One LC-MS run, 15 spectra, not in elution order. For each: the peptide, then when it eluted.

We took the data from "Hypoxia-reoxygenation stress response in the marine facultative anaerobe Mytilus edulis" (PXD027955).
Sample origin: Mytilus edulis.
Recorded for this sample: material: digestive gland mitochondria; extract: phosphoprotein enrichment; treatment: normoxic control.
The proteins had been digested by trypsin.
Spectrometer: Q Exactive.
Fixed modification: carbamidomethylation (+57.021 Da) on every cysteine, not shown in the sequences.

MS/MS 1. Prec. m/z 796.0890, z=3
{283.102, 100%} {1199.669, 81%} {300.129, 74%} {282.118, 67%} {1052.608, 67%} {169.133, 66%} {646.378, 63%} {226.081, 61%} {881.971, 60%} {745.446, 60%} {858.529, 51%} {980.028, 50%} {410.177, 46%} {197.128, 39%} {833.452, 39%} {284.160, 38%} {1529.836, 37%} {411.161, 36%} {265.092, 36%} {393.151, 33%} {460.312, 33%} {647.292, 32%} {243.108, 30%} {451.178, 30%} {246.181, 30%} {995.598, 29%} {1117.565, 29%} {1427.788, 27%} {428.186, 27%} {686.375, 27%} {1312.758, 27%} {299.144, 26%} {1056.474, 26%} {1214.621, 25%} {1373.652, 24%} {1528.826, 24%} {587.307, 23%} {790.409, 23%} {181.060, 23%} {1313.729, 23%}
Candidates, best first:
* QNGQPVSFTDIFGHLVGETLVK	99%
Fragment assignments: 246.181 [y_2], 460.312 [y_4], 646.378 [y_6], 745.446 [y_7], 858.529 [y_8], 995.598 [y_9], 1052.608 [y_10], 1199.669 [y_11], 1312.758 [y_12], 1427.788 [y_13], 1528.826 [y_14], 881.971 [y_16++], 980.028 [y_18++], 243.108 [b_2], 300.129 [b_3], 428.186 [b_4], 226.081 [b_2-NH3], 282.118 [b_3-H2O], 283.102 [b_3-NH3], 410.177 [b_4-H2O], 411.161 [b_4-NH3], 1056.474 [b_10-H2O], 1373.652 [b_13-H2O], 790.409 [p-NH3+++], 169.133 [internal PV-CO], 197.128 [internal PV], 284.160 [internal PVS], 451.178 [internal SFTD], 1529.836 [y_14 isotope]
tR = 145.9 min

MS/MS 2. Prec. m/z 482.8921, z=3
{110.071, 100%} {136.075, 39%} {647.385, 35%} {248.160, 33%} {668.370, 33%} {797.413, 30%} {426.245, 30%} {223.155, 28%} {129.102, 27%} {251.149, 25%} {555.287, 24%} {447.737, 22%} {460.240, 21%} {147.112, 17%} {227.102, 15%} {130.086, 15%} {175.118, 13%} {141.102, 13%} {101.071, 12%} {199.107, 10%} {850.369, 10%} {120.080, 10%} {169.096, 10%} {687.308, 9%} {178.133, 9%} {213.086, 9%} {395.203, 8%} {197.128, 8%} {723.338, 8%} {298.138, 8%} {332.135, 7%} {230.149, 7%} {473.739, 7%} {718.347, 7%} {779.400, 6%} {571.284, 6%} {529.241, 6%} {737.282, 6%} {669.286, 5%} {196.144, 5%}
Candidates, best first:
* HLYDSAYHPDTK	99%
Fragment assignments: 147.112 [y_1], 248.160 [y_2], 460.240 [y_4], 251.149 [b_2], 529.241 [b_4], 687.308 [b_6], 850.369 [b_7], 129.102 [y_1-H2O], 130.086 [y_1-NH3], 230.149 [y_2-H2O], 223.155 [a_2], 213.086 [internal PD], 110.071 [imm H], 136.075 [imm Y]
Further peaks fit a co-eluting peptide: APELEGPPR (2+), giving 169.096 [b_2], 175.118 [y_1], 298.138 [b_3], 426.245 [y_4], 555.287 [y_5], 668.370 [y_6], 797.413 [y_7]
tR = 39.6 min

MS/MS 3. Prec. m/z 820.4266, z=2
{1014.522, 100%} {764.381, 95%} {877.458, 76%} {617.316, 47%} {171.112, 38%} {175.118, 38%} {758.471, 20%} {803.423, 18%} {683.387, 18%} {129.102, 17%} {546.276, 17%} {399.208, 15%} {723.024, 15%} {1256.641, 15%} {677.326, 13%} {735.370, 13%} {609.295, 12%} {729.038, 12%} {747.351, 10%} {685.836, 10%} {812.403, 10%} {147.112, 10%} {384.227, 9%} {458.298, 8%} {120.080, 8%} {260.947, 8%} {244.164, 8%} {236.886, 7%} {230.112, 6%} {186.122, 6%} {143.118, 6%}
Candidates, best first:
* VAVNNQHLFAFSHR	99%
Fragment assignments: 175.118 [y_1], 399.208 [y_3], 546.276 [y_4], 617.316 [y_5], 764.381 [y_6], 877.458 [y_7], 1014.522 [y_8], 685.836 [y_11++], 735.370 [y_12++], 171.112 [b_2], 747.351 [y_6-NH3], 677.326 [y_11-NH3++], 609.295 [b_6-NH3], 143.118 [a_2], 120.080 [imm F]
tR = 53.6 min

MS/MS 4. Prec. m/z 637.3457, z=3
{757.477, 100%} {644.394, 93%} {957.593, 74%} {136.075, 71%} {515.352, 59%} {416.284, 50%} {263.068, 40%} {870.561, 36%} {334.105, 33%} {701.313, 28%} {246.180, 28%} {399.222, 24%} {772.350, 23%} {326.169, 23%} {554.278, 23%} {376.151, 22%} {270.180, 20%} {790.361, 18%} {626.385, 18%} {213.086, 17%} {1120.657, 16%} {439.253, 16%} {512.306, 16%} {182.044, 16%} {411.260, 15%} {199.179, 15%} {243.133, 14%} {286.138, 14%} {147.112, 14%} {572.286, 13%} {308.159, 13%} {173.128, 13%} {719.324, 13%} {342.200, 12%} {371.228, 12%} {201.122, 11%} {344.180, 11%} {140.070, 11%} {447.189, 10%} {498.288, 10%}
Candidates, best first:
* ETLIDM[Oxidation]AYSLIEVGLVK	99%
Fragment assignments: 147.112 [y_1], 246.180 [y_2], 416.284 [y_4], 515.352 [y_5], 644.394 [y_6], 757.477 [y_7], 870.561 [y_8], 957.593 [y_9], 1120.657 [y_10], 344.180 [b_3], 572.286 [b_5], 719.324 [b_6], 790.361 [b_7], 626.385 [y_6-H2O], 213.086 [b_2-H2O], 326.169 [b_3-H2O], 439.253 [b_4-H2O], 554.278 [b_5-H2O], 701.313 [b_6-H2O], 772.350 [b_7-H2O], 173.128 [internal SL-CO], 201.122 [internal SL], 243.133 [internal IE], 263.068 [internal DM[Oxidation]], 270.180 [internal VGL], 286.138 [internal EVG], 334.105 [internal DM[Oxidation]A], 342.200 [internal LID], 376.151 [internal IDM[Oxidation]], 399.222 [internal IEVG], 447.189 [internal IDM[Oxidation]A], 136.075 [imm Y]
tR = 152.8 min

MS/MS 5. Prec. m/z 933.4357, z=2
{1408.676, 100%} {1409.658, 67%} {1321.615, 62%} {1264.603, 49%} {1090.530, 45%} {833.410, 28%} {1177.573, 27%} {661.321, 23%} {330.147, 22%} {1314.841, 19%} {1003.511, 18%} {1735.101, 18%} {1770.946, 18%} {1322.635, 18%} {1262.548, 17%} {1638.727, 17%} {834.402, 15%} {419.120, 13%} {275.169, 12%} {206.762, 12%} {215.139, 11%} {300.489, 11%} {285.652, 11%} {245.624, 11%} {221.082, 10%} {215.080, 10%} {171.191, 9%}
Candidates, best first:
* MPTQSGSSSAVTAATENAR	99%
Fragment assignments: 661.321 [y_6], 833.410 [y_8], 1003.511 [y_10], 1090.530 [y_11], 1177.573 [y_12], 1264.603 [y_13], 1321.615 [y_14], 1408.676 [y_15], 330.147 [b_3]
tR = 48.4 min

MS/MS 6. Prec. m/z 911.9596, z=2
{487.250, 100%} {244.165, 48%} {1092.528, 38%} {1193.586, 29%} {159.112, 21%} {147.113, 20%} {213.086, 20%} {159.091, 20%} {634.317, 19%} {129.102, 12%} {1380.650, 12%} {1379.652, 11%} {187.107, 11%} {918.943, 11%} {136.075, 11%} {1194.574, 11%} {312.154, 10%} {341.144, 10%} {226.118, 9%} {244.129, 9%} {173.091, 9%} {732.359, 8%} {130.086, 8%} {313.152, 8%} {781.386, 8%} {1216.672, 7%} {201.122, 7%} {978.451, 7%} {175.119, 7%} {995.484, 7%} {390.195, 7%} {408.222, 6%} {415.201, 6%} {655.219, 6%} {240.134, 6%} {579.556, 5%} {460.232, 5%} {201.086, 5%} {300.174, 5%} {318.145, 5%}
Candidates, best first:
* SVGSLWTPDVFFPNEK	90%
Fragment assignments: 147.113 [y_1], 390.195 [y_3], 487.250 [y_4], 634.317 [y_5], 781.386 [y_6], 995.484 [y_8], 1092.528 [y_9], 1193.586 [y_10], 1379.652 [y_11], 187.107 [b_2], 244.129 [b_3], 129.102 [y_1-H2O], 130.086 [y_1-NH3], 978.451 [y_8-NH3], 226.118 [b_3-H2O], 313.152 [b_4-H2O], 159.112 [a_2], 201.122 [internal SL], 213.086 [internal PD], 312.154 [internal PDV], 341.144 [internal PNE], 159.091 [imm W], 1380.650 [y_11 isotope]
tR = 135.2 min

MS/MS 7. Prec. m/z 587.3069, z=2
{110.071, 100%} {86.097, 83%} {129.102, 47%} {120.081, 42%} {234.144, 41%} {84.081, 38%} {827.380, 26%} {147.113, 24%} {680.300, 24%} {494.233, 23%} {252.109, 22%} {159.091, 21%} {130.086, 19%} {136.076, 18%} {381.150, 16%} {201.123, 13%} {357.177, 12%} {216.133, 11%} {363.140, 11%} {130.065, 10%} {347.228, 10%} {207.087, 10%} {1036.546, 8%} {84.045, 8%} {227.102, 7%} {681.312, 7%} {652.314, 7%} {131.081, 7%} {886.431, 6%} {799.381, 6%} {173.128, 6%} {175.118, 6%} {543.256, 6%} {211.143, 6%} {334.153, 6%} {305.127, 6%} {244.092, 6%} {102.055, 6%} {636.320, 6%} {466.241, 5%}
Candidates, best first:
* HNEIWFISK	99%
Fragment assignments: 147.113 [y_1], 234.144 [y_2], 347.228 [y_3], 1036.546 [y_8], 252.109 [b_2], 381.150 [b_3], 494.233 [b_4], 827.380 [b_6], 129.102 [y_1-H2O], 130.086 [y_1-NH3], 216.133 [y_2-H2O], 363.140 [b_3-H2O], 466.241 [a_4], 173.128 [internal IS-CO], 201.123 [internal IS], 244.092 [internal NE], 334.153 [internal WF], 357.177 [internal NEI], 543.256 [internal NEIW], 84.045 [imm E-H2O], 84.081 [imm K-NH3], 86.097 [imm L/I], 102.055 [imm E], 110.071 [imm H], 120.081 [imm F], 159.091 [imm W]
tR = 81.0 min

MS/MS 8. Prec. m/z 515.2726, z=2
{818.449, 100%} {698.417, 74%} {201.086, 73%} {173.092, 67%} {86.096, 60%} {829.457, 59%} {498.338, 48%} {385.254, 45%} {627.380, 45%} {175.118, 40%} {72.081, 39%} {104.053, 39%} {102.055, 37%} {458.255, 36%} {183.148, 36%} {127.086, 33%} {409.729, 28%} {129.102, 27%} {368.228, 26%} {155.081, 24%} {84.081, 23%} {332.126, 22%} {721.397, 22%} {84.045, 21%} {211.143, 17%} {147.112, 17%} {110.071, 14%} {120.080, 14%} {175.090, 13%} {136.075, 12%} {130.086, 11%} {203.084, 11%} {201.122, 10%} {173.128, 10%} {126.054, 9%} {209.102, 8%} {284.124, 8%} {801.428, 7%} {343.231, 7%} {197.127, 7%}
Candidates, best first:
* AEMAEIPLR	99%
Fragment assignments: 175.118 [y_1], 385.254 [y_3], 498.338 [y_4], 627.380 [y_5], 698.417 [y_6], 829.457 [y_7], 201.086 [b_2], 332.126 [b_3], 368.228 [y_3-NH3], 173.092 [a_2], 175.090 [internal MA-CO], 183.148 [internal IP-CO], 203.084 [internal MA], 211.143 [internal IP], 84.045 [imm E-H2O], 86.096 [imm L/I], 102.055 [imm E], 104.053 [imm M]
tR = 69.4 min

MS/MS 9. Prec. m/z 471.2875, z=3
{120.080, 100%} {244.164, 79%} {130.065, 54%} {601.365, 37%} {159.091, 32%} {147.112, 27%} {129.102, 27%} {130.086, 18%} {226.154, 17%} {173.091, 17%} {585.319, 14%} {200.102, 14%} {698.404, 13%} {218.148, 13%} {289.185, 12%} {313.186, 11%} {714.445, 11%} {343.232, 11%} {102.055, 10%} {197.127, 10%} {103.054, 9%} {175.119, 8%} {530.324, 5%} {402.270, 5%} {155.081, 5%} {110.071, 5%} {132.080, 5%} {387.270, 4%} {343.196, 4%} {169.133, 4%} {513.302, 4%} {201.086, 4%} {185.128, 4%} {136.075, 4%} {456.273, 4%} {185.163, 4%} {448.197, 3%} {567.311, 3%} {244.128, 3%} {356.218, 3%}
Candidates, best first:
* DKVLEILAQIAAK	99%
Fragment assignments: 147.112 [y_1], 218.148 [y_2], 289.185 [y_3], 402.270 [y_4], 530.324 [y_5], 601.365 [y_6], 714.445 [y_7], 244.128 [b_2], 343.196 [b_3], 585.319 [b_5], 698.404 [b_6], 129.102 [y_1-H2O], 130.086 [y_1-NH3], 513.302 [y_5-NH3], 567.311 [b_5-H2O], 313.186 [internal LAQ], 356.218 [internal LEI], 102.055 [imm E]
tR = 125.6 min

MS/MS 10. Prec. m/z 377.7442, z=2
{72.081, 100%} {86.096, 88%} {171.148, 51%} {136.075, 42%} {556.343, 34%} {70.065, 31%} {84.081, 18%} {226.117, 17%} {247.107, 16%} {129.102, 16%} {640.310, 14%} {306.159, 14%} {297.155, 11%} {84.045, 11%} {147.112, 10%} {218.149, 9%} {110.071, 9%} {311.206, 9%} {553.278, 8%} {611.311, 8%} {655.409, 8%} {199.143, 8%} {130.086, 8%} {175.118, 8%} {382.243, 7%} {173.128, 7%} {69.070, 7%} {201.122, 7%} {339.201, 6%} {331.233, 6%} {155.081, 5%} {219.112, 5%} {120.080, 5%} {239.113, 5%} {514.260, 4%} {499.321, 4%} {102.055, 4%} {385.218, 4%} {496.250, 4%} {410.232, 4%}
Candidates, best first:
* VVGPALAK	99%
Fragment assignments: 147.112 [y_1], 218.149 [y_2], 331.233 [y_3], 499.321 [y_5], 556.343 [y_6], 655.409 [y_7], 199.143 [b_2], 129.102 [y_1-H2O], 130.086 [y_1-NH3], 201.122 [y_2-NH3], 171.148 [a_2], 155.081 [internal GP], 226.117 [internal GPA], 339.201 [internal GPAL], 70.065 [imm P], 72.081 [imm V], 84.081 [imm K-NH3], 86.096 [imm L/I]
tR = 30.3 min

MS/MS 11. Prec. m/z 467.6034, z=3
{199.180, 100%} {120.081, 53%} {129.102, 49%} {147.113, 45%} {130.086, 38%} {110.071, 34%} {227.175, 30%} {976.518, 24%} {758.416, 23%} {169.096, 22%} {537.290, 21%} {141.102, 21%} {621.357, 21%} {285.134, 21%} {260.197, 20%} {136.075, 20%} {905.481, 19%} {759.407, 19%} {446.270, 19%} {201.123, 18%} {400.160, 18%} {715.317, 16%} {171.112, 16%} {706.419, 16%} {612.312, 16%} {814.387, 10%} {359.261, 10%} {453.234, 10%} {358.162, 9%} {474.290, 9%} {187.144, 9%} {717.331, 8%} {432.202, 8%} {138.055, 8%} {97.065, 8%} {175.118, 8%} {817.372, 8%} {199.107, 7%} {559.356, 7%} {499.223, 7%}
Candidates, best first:
* LLTPAFHFDVLK	99%
Fragment assignments: 147.113 [y_1], 260.197 [y_2], 359.261 [y_3], 474.290 [y_4], 621.357 [y_5], 758.416 [y_6], 905.481 [y_7], 976.518 [y_8], 537.290 [y_9++], 227.175 [b_2], 129.102 [y_1-H2O], 130.086 [y_1-NH3], 199.180 [a_2], 141.102 [internal PA-CO], 169.096 [internal PA], 171.112 [internal TP-CO], 199.107 [internal TP], 285.134 [internal FH], 400.160 [internal HFD], 432.202 [internal FHF], 715.317 [internal PAFHFD], 110.071 [imm H], 120.081 [imm F]
tR = 105.6 min

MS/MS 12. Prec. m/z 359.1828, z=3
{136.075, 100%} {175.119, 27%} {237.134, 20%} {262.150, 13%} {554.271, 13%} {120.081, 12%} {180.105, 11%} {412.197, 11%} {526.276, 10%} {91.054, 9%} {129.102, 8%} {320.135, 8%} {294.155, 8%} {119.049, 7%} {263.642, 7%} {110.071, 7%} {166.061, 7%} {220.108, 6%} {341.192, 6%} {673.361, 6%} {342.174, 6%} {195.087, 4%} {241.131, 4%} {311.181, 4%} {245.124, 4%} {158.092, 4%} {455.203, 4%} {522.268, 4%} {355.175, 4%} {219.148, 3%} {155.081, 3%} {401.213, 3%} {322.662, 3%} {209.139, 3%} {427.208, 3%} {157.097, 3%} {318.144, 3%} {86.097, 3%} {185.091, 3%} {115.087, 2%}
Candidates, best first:
* VHGPYYPSR	99%
Fragment assignments: 175.119 [y_1], 262.150 [y_2], 180.105 [y_3++], 522.268 [y_4], 237.134 [b_2], 294.155 [b_3], 554.271 [b_5], 158.092 [y_1-NH3], 245.124 [y_2-NH3], 341.192 [y_3-H2O], 342.174 [y_3-NH3], 209.139 [a_2], 526.276 [a_5], 155.081 [internal GP], 157.097 [internal PS-CO], 185.091 [internal PS], 195.087 [internal HG], 318.144 [internal GPY], 455.203 [internal HGPY], 110.071 [imm H], 136.075 [imm Y]
tR = 24.8 min

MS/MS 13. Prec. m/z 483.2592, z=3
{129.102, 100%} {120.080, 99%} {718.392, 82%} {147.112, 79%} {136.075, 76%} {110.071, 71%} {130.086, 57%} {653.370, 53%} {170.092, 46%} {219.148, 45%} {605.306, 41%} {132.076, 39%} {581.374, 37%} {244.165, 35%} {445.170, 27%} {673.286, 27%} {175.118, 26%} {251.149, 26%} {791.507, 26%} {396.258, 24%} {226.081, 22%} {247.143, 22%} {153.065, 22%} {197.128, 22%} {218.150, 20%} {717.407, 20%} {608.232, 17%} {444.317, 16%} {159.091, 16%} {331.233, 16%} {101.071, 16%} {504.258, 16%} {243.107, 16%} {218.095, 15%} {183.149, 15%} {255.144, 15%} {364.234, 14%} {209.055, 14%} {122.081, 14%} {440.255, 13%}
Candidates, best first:
* NQQGDNPLHLLAK	99%
Fragment assignments: 147.112 [y_1], 218.150 [y_2], 331.233 [y_3], 444.317 [y_4], 581.374 [y_5], 791.507 [y_7], 396.258 [y_7++], 243.107 [b_2], 129.102 [y_1-H2O], 130.086 [y_1-NH3], 226.081 [b_2-NH3], 364.234 [internal LHL], 101.071 [imm Q], 110.071 [imm H]
tR = 69.4 min

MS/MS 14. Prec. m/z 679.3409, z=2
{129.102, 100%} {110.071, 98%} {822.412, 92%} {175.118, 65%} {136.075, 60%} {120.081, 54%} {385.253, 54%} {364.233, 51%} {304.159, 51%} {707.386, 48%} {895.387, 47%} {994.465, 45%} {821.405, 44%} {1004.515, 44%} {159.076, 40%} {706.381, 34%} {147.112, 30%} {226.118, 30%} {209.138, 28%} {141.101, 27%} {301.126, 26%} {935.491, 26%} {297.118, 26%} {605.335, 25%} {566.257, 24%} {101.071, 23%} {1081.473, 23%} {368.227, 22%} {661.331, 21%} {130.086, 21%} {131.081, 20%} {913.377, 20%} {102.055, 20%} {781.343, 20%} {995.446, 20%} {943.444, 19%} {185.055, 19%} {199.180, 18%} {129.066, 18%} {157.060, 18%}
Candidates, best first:
* ILHVNGFSADER	90%
Fragment assignments: 175.118 [y_1], 304.159 [y_2], 781.343 [y_7], 895.387 [y_8], 994.465 [y_9], 566.257 [y_10++], 364.233 [b_3], 199.180 [a_2], 102.055 [imm E], 110.071 [imm H], 120.081 [imm F]
tR = 60.1 min

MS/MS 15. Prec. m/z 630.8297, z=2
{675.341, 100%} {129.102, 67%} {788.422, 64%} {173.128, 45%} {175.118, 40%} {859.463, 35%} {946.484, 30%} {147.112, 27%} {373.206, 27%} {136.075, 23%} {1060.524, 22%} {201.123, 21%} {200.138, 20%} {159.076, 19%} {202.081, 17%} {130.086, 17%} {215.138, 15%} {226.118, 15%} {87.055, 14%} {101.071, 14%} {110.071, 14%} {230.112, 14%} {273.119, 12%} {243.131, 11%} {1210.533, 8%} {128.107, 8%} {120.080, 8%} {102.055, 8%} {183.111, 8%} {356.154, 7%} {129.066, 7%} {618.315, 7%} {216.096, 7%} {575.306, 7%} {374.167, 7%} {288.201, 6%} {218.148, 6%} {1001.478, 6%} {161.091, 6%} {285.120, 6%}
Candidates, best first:
* VTNSAIGTINDR	99%
Fragment assignments: 175.118 [y_1], 618.315 [y_5], 675.341 [y_6], 788.422 [y_7], 859.463 [y_8], 946.484 [y_9], 1060.524 [y_10], 201.123 [b_2], 273.119 [y_2-NH3], 183.111 [b_2-H2O], 173.128 [a_2], 159.076 [internal SA], 202.081 [internal NS], 215.138 [internal TI], 216.096 [internal TN], 374.167 [internal TNSA], 87.055 [imm N]
tR = 44.2 min